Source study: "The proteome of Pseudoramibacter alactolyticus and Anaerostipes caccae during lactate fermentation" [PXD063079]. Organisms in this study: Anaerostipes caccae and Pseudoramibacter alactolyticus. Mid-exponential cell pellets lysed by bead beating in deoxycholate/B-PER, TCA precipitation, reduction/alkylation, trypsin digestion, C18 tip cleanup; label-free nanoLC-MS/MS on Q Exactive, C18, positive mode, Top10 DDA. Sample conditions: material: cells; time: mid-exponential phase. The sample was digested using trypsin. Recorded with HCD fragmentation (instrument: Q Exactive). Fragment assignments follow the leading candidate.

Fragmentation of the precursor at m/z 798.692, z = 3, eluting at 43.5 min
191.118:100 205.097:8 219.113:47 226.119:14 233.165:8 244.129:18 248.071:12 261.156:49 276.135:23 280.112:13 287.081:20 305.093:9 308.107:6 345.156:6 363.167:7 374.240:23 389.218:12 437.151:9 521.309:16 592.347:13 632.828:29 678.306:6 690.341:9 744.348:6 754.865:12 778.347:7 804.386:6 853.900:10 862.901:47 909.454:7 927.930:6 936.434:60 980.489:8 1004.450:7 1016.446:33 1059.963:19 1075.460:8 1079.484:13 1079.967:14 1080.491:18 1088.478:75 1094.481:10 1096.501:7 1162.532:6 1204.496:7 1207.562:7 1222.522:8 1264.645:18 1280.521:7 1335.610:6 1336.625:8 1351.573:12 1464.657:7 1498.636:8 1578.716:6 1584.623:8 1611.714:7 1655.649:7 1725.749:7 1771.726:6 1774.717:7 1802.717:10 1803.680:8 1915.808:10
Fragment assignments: {"191.118": "a2", "205.097": "internal FG", "219.113": "b2", "244.129": "y2-NH3", "248.071": "internal SC(+57.02)", "261.156": "y2", "276.135": "b3", "280.112": "internal C(+57.02)F-CO", "287.081": "internal GSC(+57.02)-H2O", "305.093": "internal GSC(+57.02)", "308.107": "internal C(+57.02)F", "345.156": "b4-H2O", "363.167": "b4", "374.240": "y3", "437.151": "internal C(+57.02)FE", "521.309": "y4", "592.347": "y5", "632.828": "y11++", "690.341": "y12++", "754.865": "y13++", "853.900": "y15-H2O++", "862.901": "y15++", "909.454": "y8", "927.930": "y16-NH3++", "936.434": "y16++", "980.489": "y9", "1016.446": "y17++", "1059.963": "y18++", "1079.967": "y19-NH3++", "1088.478": "y19++", "1264.645": "y11", "1578.716": "y14-NH3", "1655.649": "b15-H2O", "1774.717": "a16", "1802.717": "b16"}
Call: AFGSC(+57.02)FESEDQRAGMEAFLNK, 99%
Formula: C102H152N28O35S2; Calculated monoisotopic mass: 2393.0416 Da; Share of listed intensity explained: 76%; Organism: Anaerostipes caccae